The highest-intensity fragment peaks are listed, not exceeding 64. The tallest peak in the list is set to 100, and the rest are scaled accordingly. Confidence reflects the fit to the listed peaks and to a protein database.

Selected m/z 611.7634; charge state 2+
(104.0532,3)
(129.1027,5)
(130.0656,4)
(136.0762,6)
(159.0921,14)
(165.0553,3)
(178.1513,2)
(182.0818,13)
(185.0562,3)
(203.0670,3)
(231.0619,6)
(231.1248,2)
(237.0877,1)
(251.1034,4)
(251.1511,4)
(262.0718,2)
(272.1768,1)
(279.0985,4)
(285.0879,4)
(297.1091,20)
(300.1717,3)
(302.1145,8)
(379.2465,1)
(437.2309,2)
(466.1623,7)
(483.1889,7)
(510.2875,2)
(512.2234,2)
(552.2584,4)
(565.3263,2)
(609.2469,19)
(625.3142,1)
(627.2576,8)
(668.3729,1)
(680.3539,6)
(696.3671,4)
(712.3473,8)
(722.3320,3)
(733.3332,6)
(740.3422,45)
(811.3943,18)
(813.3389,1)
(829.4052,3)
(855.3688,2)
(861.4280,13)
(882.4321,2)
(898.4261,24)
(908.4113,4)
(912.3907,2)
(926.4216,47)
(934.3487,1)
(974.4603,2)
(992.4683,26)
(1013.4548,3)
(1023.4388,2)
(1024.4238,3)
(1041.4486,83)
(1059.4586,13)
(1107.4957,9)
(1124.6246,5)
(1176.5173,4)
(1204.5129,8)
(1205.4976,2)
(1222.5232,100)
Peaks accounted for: y1 (182.08), y2 (297.11), y3 (483.19), y5 (733.33), y6 (861.43), y7 (992.47), y8 (1107.50), b2 (231.06), b5 (627.26), b6 (740.34), b7 (926.42), b8 (1041.45), y2-H2O (279.10), y7-H2O (974.46), b4-NH3++ (237.09), b5-H2O (609.25), b6-H2O (722.33), b7-H2O (908.41), b8-H2O (1023.44), b8-NH3 (1024.42), b8-H2O++ (512.22), a2 (203.07), a6 (712.35), a7 (898.43), a8 (1013.45), p (1222.52), HL internal (251.15), LW-CO internal (272.18), LW internal (300.17), WD internal (302.11), KHL internal (379.25), HLW internal (437.23), MKHL internal (510.29), HLWD internal (552.26), KHLW internal (565.33), M immonium (104.05), Y immonium (136.08), W immonium (159.09)
Leading candidate: DDMKHLWDY
P(correct): 99%
Formula: C55H75N13O17S
Mass error: -0.2 ppm
Backbone bonds with an ion: 8 of 8
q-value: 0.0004
Organism: Homo sapiens
Observed mass: 1221.512 Da
Order not fixed by the main ion series: none

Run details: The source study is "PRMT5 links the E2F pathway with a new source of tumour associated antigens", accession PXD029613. The sample was prepared from Homo sapiens. Conditions of this sample: strain: HCT116; material: colon cancer cells. The samples were not digested with a protease. Instrument for these spectra: Orbitrap Fusion Lumos.